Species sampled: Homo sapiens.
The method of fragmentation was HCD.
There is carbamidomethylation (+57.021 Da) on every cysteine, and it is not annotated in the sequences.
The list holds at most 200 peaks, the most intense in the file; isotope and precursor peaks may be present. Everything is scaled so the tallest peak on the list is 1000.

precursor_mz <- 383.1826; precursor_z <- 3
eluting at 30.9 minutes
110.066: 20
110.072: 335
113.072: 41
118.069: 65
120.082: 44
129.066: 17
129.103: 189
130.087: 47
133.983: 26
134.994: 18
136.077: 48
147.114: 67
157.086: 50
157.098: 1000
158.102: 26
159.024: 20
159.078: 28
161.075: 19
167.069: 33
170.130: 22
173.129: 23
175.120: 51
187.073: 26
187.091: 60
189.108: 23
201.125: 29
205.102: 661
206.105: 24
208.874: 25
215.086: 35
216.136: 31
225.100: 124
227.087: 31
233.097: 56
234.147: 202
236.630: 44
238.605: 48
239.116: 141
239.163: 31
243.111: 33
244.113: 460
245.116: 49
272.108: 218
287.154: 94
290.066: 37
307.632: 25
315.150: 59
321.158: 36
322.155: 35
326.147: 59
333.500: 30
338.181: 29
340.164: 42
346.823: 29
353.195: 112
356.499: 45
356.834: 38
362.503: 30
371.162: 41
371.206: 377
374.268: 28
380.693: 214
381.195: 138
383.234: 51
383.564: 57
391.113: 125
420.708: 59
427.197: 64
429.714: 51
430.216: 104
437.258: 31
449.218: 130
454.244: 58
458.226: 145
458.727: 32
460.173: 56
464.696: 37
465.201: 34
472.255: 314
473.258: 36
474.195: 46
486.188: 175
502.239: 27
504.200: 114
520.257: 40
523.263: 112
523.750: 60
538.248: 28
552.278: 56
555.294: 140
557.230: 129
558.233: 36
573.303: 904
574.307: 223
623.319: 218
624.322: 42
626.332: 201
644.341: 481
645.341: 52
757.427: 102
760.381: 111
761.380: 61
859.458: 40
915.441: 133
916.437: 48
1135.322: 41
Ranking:
1. (ac)-MGCLATTHSK, 99%
Modified residues: acetylation on the N-terminus
Theoretical neutral mass: 1146.5162 Da
Error: +8.5 ppm
Intensity explained: 46%
From protein: 4-aminobutyrate aminotransferase, mitochondrial (ABAT, P80404)
Location: 222-231
Protein's organism: Homo sapiens
Observed mass: 1146.526 Da
Fragment assignments: 110.072 imm(H), 129.103 y1-H2O, 130.087 y1-NH3, 147.114 y1, 216.136 y2-H2O, 225.100 int HS, 234.147 y2, 236.630 y4++, 239.116 int TH, 287.154 y5++, 322.155 int TTH-H2O, 326.147 int THS, 340.164 int TTH, 353.195 y3-H2O, 371.206 y3, 391.113 b3, 427.197 int TTHS, 454.244 y4-H2O, 472.255 y4, 473.258 y4 isotope, 486.188 b4-H2O, 504.200 b4, 555.294 y5-H2O, 557.230 b5-H2O, 558.233 b5-H2O isotope, 573.303 y5, 574.307 y5 isotope, 626.332 y6-H2O, 644.341 y6, 645.341 y6 isotope, 757.427 y7